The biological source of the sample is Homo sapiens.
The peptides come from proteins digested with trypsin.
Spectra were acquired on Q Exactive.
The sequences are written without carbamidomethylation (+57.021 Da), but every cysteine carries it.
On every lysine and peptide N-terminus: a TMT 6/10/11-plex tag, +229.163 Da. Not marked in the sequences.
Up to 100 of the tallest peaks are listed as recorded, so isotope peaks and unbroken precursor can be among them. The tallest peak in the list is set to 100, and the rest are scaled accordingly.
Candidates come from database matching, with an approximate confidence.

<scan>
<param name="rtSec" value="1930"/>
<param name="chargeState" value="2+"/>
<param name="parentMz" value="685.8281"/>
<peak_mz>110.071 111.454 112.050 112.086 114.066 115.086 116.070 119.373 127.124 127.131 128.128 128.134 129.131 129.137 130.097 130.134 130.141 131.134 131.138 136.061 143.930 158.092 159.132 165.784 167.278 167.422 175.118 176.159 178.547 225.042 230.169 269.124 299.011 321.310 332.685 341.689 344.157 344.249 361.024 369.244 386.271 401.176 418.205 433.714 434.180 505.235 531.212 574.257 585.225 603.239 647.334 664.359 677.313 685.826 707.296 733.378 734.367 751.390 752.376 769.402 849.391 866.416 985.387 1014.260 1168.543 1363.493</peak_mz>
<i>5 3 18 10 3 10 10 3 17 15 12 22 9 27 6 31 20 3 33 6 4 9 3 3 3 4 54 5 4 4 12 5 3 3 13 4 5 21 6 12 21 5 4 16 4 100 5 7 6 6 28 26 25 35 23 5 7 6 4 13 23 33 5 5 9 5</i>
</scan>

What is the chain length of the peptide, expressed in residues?
A total of 10 residues.

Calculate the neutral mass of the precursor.
The m/z less the proton mass (1.00728), all multiplied by 2, is 1369.642 Da.

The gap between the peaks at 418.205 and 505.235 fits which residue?
The gap equals 87.030 and corresponds to serine (S), which has a residue mass of 87.032.

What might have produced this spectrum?
RYDSN(+0.98)SGGER [0.99]

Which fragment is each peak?
112.086 R-NH3 immonium | 127.124 reporter | 127.131 reporter | 128.128 reporter | 128.134 reporter | 129.131 reporter | 129.137 reporter | 130.134 reporter | 130.141 reporter | 131.134 reporter | 131.138 reporter | 158.092 y1-NH3 | 175.118 y1 | 230.169 cleaved tag | 344.157 y3-NH3 | 386.271 b1 | 401.176 y4-NH3 | 418.205 y4 | 433.714 b5++ | 505.235 y5 | 603.239 y6-NH3 | 647.334 b3-NH3 | 664.359 b3 | 677.313 prec-NH3++ | 685.826 prec++ | 707.296 y7 | 733.378 b4-H2O | 734.367 b4-NH3 | 751.390 b4 | 849.391 b5-NH3 | 866.416 b5 | 985.387 y9

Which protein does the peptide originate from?
26S proteasome regulatory subunit 4 (PSMC1, P62191), residues 294 to 303.